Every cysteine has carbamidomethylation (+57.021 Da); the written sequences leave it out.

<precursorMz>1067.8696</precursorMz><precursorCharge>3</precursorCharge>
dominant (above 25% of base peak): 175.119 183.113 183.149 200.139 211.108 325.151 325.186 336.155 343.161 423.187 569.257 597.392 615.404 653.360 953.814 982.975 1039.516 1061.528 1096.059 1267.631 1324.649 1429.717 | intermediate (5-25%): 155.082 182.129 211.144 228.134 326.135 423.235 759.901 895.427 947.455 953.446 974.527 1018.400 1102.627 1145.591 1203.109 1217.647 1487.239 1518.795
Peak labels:
- 175.119: y(1)+ +R
- 974.527: y(8)+
- 1102.627: y(9)+ +K
- 1217.647: y(10)+ +D
- 1518.795: y(13)+ +MGL
- 759.901: y(13)++
- 947.455: y(16)++ +MED
- 982.975: y(17)++ +A
- 1039.516: y(18)++ +L
- 1096.059: y(19)++ +L
- 1145.591: y(20)++ +V
- 1203.109: y(21)++ +D
- 1267.631: y(22)++ +E
- 1324.649: y(23)++ +N
- 1429.717: y(25)++ +PL
- 1487.239: y(26)++ +D
- 228.134: b(2)+ +QV
- 343.161: b(3)+ +D
- 211.108: b(2)-NH3+
- 325.151: b(3)-H2O+
- 326.135: b(3)-NH3+
- 423.187: b(4)-NH3+
- 200.139: a(2)+
- 1061.528: precursor-H2O+++
- 183.149: int. PL-CO
- 211.144: int. PL
- 325.186: int. PLN
- 569.257: int. PLNED
First choice: QVDPLNEDVLLAMEDMGLDKEQTLQSLR with an M+1 precursor 90%
Molecular formula: C135H226N36O49S2
Calculated mass: 3199.5741 Da
Matched intensity: 66%
Bonds covered: 15 of 27
Species: Homo sapiens
Observed mass: 3200.587 Da (M+1 peak)
Residues whose order the peaks leave open: Q1-V2, P4-L5, M13-D15, M16-L18, E21-L27

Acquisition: Derived from Homo sapiens. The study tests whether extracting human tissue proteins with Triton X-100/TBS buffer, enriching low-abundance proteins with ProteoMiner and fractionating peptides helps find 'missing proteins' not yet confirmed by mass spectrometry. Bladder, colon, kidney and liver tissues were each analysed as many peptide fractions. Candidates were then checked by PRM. The sample: material: bladder tissue; method: LC-MS/MS, Q Exactive HF. Proteins were subjected to digestion with trypsin. Fragmentation method: HCD.